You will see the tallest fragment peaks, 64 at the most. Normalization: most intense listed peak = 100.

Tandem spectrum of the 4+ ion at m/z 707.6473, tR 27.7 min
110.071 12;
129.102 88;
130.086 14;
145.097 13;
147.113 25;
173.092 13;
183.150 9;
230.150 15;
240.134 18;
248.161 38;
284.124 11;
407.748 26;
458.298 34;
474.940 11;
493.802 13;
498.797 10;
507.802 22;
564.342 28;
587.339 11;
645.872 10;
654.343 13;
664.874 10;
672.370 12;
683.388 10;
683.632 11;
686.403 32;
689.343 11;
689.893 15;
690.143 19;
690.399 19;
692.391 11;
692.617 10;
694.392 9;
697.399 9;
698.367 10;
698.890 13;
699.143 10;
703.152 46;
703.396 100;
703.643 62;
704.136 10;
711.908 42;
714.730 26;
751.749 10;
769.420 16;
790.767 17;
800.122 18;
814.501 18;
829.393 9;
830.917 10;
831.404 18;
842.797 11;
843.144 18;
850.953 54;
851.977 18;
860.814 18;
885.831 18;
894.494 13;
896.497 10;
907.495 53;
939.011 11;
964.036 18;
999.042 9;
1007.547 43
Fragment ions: 147.11: y1, 248.16: y2, 458.30: y4, 587.34: y5, 686.40: y6, 814.50: y7, 711.91: y12++, 474.94: y12+++, 769.42: y13++, 850.95: y14++, 907.50: y15++, 964.04: y16++, 800.12: y20+++, 885.83: y22+++, 689.89: y23++++, 173.09: b2, 407.75: b7++, 507.80: b9++, 564.34: b10++, 645.87: b11++, 703.40: b12++, 939.01: b16++, 1007.55: b17++, 714.73: b18+++, 790.77: b20+++, 860.81: b22+++, 894.49: b23+++, 129.10: y1-H2O, 130.09: y1-NH3, 230.15: y2-H2O, 284.12: b3-H2O, 498.80: b9-H2O++, 145.10: a2, 703.15: parent-H2O++++, 110.07: immonium H, 690.14: y23++++ M+1, 690.40: y23++++ M+2
Putative IDs:
- ATEKKQKSILYDERSVHKVEPITK (prob. 99%)
Calculated mass: 2826.5603 Da
Precursor mass error: -0.1 ppm
Bonds covered: 16 of 23
Protein match: Proteasome subunit alpha type-2 (PSMA2, P25787)
Organism: Homo sapiens
Observed mass: 2826.560 Da

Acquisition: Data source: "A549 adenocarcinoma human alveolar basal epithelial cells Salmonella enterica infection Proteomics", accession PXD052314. Species in the dataset: Escherichia coli and Homo sapiens. Sample conditions: strain: A549; material: cells. The peptides were measured without protease digestion. These are HCD spectra acquired on Orbitrap Exploris 480.